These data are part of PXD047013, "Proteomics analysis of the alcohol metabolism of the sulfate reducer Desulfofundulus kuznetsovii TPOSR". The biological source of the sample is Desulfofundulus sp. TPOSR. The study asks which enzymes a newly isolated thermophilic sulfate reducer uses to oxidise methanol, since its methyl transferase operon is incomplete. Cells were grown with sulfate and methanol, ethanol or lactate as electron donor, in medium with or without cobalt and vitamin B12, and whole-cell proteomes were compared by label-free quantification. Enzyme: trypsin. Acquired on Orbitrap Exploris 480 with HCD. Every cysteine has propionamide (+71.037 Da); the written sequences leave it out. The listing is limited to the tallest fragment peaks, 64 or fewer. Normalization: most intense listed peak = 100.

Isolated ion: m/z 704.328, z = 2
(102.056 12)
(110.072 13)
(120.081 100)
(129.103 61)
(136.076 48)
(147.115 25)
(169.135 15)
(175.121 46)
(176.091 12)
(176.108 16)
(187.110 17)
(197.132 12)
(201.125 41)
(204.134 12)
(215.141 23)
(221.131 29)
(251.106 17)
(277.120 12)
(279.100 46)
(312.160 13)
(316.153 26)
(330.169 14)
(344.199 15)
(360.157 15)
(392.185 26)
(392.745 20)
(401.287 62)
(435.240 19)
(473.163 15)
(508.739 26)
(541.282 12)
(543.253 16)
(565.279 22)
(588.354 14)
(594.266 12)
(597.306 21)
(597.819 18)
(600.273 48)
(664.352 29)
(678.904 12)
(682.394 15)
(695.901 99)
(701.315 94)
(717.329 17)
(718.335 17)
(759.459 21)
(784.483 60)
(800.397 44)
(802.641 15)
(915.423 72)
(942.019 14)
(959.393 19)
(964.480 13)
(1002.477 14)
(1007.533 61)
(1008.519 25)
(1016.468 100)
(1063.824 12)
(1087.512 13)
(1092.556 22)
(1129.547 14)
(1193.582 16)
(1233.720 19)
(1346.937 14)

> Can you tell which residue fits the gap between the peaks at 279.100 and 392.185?
The difference is 113.085, which corresponds to leucine or isoleucine (L/I), residue mass 113.084.

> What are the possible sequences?
YDITDVTGGHCR
How sure: 90%
Close rivals: nothing close

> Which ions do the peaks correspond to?
110.072 Imm-H
136.076 Imm-Y
175.121 y1
251.106 a2
279.100 b2
312.160 int DIT-H2O
316.153 int TDV
330.169 int DIT
392.185 b3
508.739 y9^2+
543.253 y4
565.279 y10^2+
600.273 y5
701.315 y6
800.397 y7
915.423 y8
1016.468 y9
1129.547 y10

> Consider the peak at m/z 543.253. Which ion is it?
m/z 543.253 is identified as y4, representing the last 4 residues (GHCR), charge 1+.

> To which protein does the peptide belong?
Septum site-determining protein MinD (minD, A0A6N7IN31, Desulfofundulus thermobenzoicus), residues 58 to 69; number of other genes with the same peptide: 1.

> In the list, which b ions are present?
b2 and b3.

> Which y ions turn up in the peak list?
y1, y4, y5, y6, y7, y8, y9 and y10.